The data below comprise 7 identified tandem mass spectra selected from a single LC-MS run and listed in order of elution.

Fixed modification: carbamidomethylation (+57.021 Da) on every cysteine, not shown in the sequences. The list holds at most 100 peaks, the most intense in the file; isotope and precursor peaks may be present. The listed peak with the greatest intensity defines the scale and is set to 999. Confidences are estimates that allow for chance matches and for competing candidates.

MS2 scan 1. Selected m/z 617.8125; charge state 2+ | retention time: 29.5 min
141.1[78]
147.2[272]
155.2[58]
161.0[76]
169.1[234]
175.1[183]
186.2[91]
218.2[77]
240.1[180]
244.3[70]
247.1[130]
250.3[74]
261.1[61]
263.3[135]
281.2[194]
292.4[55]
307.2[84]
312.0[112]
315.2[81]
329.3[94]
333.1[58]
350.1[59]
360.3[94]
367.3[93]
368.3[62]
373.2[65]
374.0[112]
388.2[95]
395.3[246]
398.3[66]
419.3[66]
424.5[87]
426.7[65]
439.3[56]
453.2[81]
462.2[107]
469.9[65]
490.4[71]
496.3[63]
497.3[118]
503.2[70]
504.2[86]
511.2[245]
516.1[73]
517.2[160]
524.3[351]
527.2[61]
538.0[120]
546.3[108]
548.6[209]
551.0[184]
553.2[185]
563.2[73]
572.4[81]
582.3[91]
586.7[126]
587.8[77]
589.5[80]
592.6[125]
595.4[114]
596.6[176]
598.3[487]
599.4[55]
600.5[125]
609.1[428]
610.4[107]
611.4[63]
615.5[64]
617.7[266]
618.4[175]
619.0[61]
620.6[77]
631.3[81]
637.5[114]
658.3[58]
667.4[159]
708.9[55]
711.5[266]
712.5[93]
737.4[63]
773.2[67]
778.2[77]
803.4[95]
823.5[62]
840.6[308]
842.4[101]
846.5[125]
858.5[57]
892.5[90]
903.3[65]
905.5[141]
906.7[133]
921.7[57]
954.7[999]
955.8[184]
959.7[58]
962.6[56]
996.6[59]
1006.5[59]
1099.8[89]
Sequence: [Acetyl]-THNEISPAPAR - secure, 99%
Molecular formula: C52H83N17O18 | Calculated mass: 1233.6102 Da | Precursor error: +0.2 ppm | Order taken from the database: P7-A8, P9-A10
Peak identities: 175.1 y1+, 511.2 y5+, 598.3 y6+, 711.5 y7+, 840.6 y8+, 954.7 y9+, 546.3 y10++, 281.2 b2+, 395.3 b3+, 524.3 b4+, 637.5 b5+, 892.5 b8+, 823.5 y8-NH3+, 803.4 b7-H2O+, 367.3 a3+, 496.3 a4+, 609.1 parent-H2O++, 599.4 y6+ isotope, 712.5 y7+ isotope, 955.8 y9+ isotope

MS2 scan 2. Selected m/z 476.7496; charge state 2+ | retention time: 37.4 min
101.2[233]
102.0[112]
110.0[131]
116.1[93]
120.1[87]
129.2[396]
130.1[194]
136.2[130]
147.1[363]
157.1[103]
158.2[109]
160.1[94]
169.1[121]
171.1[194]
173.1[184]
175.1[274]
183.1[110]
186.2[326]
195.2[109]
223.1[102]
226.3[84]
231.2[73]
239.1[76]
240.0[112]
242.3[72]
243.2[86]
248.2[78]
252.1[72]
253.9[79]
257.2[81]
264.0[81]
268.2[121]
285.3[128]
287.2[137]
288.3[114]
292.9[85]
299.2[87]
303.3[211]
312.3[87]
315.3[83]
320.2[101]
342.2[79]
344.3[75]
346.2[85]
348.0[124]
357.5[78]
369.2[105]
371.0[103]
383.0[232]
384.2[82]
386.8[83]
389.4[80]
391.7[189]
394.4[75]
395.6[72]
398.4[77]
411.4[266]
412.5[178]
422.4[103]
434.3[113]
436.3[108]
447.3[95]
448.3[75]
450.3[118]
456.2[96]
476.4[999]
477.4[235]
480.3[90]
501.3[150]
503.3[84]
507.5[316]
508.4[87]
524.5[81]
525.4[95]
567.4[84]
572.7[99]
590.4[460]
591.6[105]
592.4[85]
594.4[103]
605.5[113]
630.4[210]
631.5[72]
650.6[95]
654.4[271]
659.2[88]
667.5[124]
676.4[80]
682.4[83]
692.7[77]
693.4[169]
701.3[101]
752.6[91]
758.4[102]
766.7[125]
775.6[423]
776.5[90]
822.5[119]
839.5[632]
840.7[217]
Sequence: IGQM[Oxidation]GFGVK - secure, 99%
Molecular formula: C42H69N11O12S | Calculated mass: 951.4848 Da | Precursor error: -0.1 ppm | Order taken from the database: G7-V8
Peak identities: 147.1 y1+, 303.3 y3+, 450.3 y4+, 507.5 y5+, 654.4 y6+, 839.5 y8+, 171.1 b2+, 299.2 b3+, 503.3 b5+, 129.2 y1-H2O+, 120.1 imm F, 508.4 y5+ isotope, 840.7 y8+ isotope

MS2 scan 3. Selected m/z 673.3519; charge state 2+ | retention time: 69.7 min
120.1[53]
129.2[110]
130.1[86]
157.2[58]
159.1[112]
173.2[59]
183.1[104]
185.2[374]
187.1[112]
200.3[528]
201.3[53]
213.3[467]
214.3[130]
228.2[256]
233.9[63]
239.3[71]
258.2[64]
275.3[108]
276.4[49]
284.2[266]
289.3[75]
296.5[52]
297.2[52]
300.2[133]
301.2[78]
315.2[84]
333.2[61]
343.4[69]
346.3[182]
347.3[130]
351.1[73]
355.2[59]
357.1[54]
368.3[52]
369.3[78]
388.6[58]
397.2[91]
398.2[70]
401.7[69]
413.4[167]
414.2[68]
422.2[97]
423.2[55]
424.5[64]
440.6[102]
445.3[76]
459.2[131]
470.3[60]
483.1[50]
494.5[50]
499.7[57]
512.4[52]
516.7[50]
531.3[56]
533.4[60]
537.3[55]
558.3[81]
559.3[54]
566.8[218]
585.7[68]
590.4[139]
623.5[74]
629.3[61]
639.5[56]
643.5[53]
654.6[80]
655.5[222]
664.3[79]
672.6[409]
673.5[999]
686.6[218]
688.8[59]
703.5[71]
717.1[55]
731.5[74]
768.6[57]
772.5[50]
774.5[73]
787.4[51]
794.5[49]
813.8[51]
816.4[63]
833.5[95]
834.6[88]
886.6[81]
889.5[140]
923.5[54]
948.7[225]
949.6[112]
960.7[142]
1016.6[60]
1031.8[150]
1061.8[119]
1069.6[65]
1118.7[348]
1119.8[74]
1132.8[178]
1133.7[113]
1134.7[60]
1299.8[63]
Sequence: NLSAADALGADLSK - secure, 99%
Molecular formula: C56H96N16O22 | Calculated mass: 1344.6885 Da | Precursor error: +0.5 ppm | Order taken from the database: N1-L2, A10-D11, L12-K14
Peak identities: 347.3 y3+, 533.4 y5+, 590.4 y6+, 703.5 y7+, 774.5 y8+, 889.5 y9+, 1118.7 y12+, 228.2 b2+, 315.2 b3+, 643.5 b7+, 129.2 y1-H2O+, 297.2 b3-H2O+, 368.3 b4-H2O+, 369.3 b4-NH3+, 200.3 a2+, 664.3 parent-H2O++, 1119.8 y12+ isotope

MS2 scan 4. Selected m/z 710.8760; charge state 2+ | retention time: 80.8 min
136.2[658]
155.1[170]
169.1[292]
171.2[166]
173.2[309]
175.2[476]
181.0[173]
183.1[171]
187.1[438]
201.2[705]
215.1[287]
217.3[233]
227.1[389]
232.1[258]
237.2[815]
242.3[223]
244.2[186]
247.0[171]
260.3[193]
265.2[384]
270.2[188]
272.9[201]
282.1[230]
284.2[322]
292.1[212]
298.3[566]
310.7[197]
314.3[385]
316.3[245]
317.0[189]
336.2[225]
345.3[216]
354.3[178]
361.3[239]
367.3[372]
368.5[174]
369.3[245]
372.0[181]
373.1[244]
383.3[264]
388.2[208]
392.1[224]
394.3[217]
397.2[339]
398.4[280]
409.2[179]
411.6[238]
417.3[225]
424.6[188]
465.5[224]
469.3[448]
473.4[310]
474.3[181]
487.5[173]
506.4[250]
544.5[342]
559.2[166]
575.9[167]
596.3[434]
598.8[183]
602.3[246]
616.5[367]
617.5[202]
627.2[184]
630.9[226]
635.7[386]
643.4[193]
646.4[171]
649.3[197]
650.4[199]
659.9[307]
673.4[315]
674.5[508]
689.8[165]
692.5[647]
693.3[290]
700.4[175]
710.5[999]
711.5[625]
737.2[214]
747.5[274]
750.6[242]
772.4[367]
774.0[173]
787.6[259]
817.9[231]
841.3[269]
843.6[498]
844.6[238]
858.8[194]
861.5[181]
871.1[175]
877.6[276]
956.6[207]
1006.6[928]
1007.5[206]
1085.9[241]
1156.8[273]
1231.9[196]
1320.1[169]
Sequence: TYAELAEVAGAAVR - secure, 99%
Molecular formula: C62H101N17O21 | Calculated mass: 1419.7358 Da | Precursor error: +1.2 ppm | Order taken from the database: T1-Y2, G10-A11, A12-V13
Peak identities: 175.2 y1+, 345.3 y3+, 473.4 y5+, 544.5 y6+, 643.4 y7+, 772.4 y8+, 843.6 y9+, 956.6 y10+, 1085.9 y11+, 1156.8 y12+, 265.2 b2+, 336.2 b3+, 649.3 b6+, 877.6 b8+, 237.2 a2+, 136.2 imm Y, 844.6 y9+ isotope

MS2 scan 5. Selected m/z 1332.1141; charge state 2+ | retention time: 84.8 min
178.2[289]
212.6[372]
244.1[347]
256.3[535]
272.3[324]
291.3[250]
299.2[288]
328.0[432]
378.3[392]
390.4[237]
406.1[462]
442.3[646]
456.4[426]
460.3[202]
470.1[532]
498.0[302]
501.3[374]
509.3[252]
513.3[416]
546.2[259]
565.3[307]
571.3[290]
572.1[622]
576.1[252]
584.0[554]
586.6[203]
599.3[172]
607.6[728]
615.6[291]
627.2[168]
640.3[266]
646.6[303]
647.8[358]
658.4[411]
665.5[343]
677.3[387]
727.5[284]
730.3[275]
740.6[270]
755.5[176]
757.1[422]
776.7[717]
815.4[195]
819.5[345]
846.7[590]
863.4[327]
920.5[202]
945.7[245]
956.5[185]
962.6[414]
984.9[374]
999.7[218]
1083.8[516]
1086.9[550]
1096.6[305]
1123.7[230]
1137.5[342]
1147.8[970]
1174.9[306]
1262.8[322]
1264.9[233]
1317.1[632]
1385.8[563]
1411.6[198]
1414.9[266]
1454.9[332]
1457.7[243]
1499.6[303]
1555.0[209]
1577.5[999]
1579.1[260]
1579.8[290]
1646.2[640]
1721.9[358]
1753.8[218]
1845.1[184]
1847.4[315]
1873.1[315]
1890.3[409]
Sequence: EEFLADNPGIDAEDANVQQFNAQK - probable, 90%
Molecular formula: C114H171N31O43 | Calculated mass: 2662.2147 Da | Precursor error: -0.4 ppm | Order taken from the database: E1-F3, L4-N7, P8-E13, A15-N16, N21-K24
Peak identities: 460.3 y4+, 607.6 y5+, 863.4 y7+, 962.6 y8+, 1147.8 y10+, 1262.8 y11+, 1845.1 y17+, 406.1 b3+, 819.5 b7+, 442.3 y4-H2O+, 501.3 b4-H2O+, 956.5 b9-NH3+, 378.3 a3+, 945.7 y8-NH3+ or a9+

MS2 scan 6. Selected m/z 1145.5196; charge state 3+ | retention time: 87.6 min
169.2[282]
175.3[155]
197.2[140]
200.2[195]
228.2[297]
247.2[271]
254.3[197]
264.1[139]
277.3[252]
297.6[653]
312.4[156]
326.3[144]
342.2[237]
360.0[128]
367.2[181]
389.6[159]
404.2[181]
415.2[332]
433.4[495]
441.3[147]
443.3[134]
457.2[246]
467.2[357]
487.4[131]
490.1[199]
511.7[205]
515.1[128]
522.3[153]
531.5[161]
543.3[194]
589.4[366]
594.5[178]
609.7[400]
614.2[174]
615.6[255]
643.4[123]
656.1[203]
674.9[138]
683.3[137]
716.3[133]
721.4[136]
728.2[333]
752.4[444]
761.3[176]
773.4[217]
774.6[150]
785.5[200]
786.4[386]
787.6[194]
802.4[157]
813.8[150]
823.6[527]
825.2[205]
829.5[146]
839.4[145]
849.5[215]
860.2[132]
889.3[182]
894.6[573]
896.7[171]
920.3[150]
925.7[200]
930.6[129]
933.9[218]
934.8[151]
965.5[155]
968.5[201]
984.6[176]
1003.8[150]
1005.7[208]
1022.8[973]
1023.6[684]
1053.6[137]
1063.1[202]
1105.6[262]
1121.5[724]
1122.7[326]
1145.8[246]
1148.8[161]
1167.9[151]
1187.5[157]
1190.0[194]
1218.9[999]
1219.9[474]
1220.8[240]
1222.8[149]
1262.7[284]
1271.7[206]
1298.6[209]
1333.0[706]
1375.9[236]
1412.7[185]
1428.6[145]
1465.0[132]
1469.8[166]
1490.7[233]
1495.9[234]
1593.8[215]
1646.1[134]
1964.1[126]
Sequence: LSELNNDAQYNLNDTSM[Oxidation]YNPVGAAAYGVNGDK - secure, 99%
Molecular formula: C145H220N40O55S | Calculated mass: 3433.5368 Da | Precursor error: +0.0 ppm | Order taken from the database: L1-L4, N5-D7, A8-N11, N13-M17, G27-V28, N29-K32
Peak identities: 433.4 y4+, 589.4 y6+, 752.4 y7+, 823.6 y8+, 894.6 y9+, 965.5 y10+, 1022.8 y11+, 1121.5 y12+, 1218.9 y13+, 1333.0 y14+, 1495.9 y15+, 443.3 b4+, 786.4 b7+, 1262.7 b11+, 1375.9 b12+, 1005.7 y11-NH3+, 312.4 b3-H2O+, 968.5 b9-NH3+, 643.4 a6+, 829.5 a8+, 1148.8 b10+ or b20-H2O++, 787.6 b7+ isotope, 1023.6 y11+ isotope, 1219.9 y13+ isotope

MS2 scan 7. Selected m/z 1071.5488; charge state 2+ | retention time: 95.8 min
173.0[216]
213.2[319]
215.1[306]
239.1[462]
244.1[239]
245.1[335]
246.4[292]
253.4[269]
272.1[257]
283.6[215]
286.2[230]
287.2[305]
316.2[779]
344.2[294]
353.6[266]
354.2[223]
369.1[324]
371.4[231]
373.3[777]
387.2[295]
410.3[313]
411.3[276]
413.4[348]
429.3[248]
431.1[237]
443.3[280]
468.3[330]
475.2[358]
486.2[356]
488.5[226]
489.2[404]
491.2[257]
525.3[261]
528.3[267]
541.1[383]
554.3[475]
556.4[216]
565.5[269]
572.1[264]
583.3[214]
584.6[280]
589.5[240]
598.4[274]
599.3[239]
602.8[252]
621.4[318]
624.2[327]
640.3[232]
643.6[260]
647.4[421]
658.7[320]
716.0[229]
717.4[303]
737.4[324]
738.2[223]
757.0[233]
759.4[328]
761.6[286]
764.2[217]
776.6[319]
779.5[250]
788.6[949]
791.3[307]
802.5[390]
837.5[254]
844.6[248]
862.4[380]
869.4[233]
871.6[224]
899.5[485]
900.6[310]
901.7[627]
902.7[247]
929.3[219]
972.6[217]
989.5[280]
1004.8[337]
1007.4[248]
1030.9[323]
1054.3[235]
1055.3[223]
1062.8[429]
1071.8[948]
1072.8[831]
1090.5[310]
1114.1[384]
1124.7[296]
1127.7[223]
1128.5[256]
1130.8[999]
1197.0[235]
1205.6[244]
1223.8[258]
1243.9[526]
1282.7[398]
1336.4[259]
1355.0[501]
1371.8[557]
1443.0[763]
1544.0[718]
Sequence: AVDEALTAQLTQLAQTDPEK - secure, 99%
Molecular formula: C91H152N24O35 | Calculated mass: 2141.0852 Da | Precursor error: -1.0 ppm | Order taken from the database: A1-D3, E4-A5, T11-Q12, P18-K20
Peak identities: 373.3 y3+, 488.5 y4+, 589.5 y5+, 717.4 y6+, 788.6 y7+, 901.7 y8+, 1130.8 y10+, 1243.9 y11+, 1371.8 y12+, 1443.0 y13+, 1544.0 y14+, 929.3 y17++, 286.2 b3+, 486.2 b5+, 899.5 b9+, 1355.0 b13+, 1223.8 b12-H2O+, 871.6 a9+, 1062.8 parent-H2O++, 900.6 b9+ isotope, 902.7 y8+ isotope

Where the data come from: Digestion of the proteins employed trypsin. MS/MS fragmentation: HCD. Expect fragment mass errors of up to 0.5 m/z.